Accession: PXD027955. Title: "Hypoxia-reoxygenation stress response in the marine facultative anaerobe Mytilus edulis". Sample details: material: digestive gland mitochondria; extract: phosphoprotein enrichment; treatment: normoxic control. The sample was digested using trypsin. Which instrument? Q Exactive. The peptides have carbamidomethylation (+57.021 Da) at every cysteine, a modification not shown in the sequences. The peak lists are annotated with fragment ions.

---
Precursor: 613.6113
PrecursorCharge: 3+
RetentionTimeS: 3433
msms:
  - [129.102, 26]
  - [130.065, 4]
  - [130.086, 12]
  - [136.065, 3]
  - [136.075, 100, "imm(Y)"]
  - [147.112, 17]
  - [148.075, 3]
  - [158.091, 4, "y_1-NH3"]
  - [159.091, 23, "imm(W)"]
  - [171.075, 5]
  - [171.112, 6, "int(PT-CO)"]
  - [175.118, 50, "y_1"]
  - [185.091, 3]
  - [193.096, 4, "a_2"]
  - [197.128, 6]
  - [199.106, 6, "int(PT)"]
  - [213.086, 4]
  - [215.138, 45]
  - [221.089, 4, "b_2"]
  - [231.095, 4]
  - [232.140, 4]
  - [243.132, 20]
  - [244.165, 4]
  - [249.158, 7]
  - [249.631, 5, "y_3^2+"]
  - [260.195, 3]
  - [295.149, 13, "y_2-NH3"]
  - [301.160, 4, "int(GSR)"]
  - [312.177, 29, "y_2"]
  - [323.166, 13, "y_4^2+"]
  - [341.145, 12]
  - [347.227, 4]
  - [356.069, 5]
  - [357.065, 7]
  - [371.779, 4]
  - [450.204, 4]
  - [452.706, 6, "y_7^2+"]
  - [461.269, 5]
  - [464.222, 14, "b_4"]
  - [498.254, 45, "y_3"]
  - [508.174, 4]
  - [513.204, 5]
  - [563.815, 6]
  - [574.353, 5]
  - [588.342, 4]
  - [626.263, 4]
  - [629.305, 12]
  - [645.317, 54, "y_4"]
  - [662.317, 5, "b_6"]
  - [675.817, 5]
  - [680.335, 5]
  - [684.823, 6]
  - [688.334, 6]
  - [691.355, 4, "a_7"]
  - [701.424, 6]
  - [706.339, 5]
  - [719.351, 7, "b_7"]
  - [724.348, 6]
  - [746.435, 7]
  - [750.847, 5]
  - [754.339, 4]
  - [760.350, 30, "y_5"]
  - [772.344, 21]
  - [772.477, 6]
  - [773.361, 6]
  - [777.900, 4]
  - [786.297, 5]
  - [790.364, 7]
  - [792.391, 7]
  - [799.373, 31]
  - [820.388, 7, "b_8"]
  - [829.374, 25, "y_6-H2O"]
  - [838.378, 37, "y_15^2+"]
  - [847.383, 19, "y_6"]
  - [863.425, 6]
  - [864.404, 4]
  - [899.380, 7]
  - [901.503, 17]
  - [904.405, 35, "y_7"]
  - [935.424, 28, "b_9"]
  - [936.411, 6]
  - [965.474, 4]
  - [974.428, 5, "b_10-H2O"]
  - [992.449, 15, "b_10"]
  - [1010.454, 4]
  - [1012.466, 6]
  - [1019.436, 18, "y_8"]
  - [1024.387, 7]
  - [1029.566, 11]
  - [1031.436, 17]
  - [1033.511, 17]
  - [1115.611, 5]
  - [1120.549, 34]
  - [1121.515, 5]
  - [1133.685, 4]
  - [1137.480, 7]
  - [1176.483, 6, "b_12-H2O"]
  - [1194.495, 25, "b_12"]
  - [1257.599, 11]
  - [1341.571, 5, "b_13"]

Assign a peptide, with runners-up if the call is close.
1. YGSRPTGTDGSDFWHR (confidence 99%)
Further peaks fit a co-eluting peptide: IEPDQHSGDDTALNSIK/3 at m/z 613.97, with y_1 at 147.112, b_2 at 243.132, y_2 at 260.195, y_3 at 347.227, y_4 at 461.269, y_5 at 574.353, y_7 at 746.435, y_10 at 1033.511, y_11 at 1120.549, y_12 at 1257.599